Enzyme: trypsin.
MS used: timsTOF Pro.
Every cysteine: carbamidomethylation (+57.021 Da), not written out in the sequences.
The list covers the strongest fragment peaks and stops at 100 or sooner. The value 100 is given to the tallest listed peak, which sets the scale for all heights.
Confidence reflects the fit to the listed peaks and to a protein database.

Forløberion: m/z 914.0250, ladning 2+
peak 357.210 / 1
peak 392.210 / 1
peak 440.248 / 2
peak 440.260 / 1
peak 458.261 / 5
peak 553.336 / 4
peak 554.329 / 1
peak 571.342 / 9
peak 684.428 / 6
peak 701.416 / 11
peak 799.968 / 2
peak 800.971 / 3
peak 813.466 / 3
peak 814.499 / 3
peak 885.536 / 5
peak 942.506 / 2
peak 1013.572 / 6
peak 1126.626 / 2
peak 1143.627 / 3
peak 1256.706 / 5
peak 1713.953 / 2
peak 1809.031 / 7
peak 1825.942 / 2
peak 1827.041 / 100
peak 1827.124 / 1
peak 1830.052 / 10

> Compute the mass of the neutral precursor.
1826.035 Da. Working: subtract the proton mass 1.00728 from the m/z, then multiply by 2.

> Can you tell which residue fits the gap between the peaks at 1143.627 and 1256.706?
Taking the difference yields 113.079, in agreement with leucine or isoleucine (L/I), residue mass 113.084.

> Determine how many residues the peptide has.
It contains 17 residues.

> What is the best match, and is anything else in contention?
* IDKTIIEEAIPIVSGTK | near certain, 99%

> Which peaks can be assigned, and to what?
{"prec": 1827.04, "y7": 701.42, "b5": 571.34, "b6": 684.43, "y9": 885.54, "y12": 1256.71, "b4": 458.26, "b5-H2O": 553.34, "y11": 1143.63, "b7": 813.47, "y8": 814.50, "b4-H2O": 440.25, "y16": 1713.95, "b8": 942.51, "b10": 1126.63, "y15(2+)": 799.97, "y4": 392.21, "b3": 357.21}

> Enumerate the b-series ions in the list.
b3, b4, b5, b6, b7, b8 and b10.

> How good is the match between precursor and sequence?
The error is -2.5 ppm, given a calculated m/z of 914.0273.

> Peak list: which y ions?
y4, y7, y8, y9, y11, y12, y15 and y16.